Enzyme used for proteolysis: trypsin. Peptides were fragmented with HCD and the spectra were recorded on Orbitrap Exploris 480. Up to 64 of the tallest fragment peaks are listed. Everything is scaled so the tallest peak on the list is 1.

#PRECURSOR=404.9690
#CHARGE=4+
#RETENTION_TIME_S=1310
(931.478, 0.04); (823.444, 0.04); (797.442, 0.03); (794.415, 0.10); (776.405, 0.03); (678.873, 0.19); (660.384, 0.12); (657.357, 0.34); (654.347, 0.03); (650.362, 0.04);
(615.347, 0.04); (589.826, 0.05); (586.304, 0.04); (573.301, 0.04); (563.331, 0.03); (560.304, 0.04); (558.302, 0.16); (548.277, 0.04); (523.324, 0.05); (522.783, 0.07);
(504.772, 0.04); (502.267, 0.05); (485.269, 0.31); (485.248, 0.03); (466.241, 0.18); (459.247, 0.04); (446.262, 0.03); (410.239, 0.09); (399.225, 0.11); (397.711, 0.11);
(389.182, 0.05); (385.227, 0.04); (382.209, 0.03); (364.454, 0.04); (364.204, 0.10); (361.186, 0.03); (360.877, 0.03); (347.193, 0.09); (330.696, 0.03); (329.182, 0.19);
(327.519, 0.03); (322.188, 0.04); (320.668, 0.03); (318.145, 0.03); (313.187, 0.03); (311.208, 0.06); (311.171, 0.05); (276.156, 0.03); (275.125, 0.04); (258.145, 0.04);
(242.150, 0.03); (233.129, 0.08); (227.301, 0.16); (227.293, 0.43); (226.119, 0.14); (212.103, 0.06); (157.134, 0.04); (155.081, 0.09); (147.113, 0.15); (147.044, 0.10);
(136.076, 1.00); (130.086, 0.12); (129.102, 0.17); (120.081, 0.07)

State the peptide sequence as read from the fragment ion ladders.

In neutral form, the 4+ precursor at m/z 404.9690 has a mass of 1615.847 Da.

y series (read from the C-terminus; start 19.018, water plus a proton):
y1 147.113: +128.095 = K
y2 276.156: +129.043 = E
y3 347.193: +71.037 = A
y4 446.262: +99.069 = V
y5 560.304: +114.042 = N
y6 657.357: +97.053 = P
y7 794.415: +137.058 = H
y8 931.478: +137.063 = H
From the final y ion to the full peptide (MH+): 685.38 = a gap (residues unknown)

The b-ion series, read from the N-terminus, with a start of 1.007 (one proton):
b? 318.145: +317.138 = perhaps M + W (order unknown)
b? 389.182: +71.037 = A
b? 502.267: +113.085 = L/I
b? 573.301: +71.034 = A
b? 823.444: +250.143 = perhaps H + L/I (order unknown)

Across the two ladders, b 573.301 to the complement of y 931.478: 113.08 = L/I

Result: [317.138]ALALHHPNVAEK, incomplete where a mass is shown. L = Leu or Ile.

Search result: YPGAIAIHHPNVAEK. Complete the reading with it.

317.138 Da is YPG, whose residues add up to 317.138.
Calculated mass 1615.847 Da; observed 1615.847 Da.

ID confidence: 0.99
Peak labels: y1 147.113; y2 276.156; y3 347.193; y4 446.262; y5 560.304; y6 657.357; y6^2 329.182; y7 794.415; y7^2 397.711; y8 931.478; y8^2 466.241; y9^2 522.783; y10^2 558.302; y12^2 650.362; y13^2 678.873; y14^3 485.269; y14^4 364.204; b3 318.145; b4 389.182; b5 502.267; b6 573.301; b8 823.444; b11^2 586.304; y1-18 129.102; y1-17 130.086; y2-18 258.145; y6-17^2 320.668; y7-18 776.405; a2 233.129; a4 361.186; internal PG 155.081; internal PN 212.103; internal PGA 226.119; internal GAI 242.150; internal HH 275.125; internal PNV 311.171; internal GAIA 313.187; internal AIH 322.188; internal PNVA 382.209; internal PGAIA 410.239; internal AIHH 459.247; internal PGAIAI 523.324; immonium Y 136.076; y14^4 iso1 364.454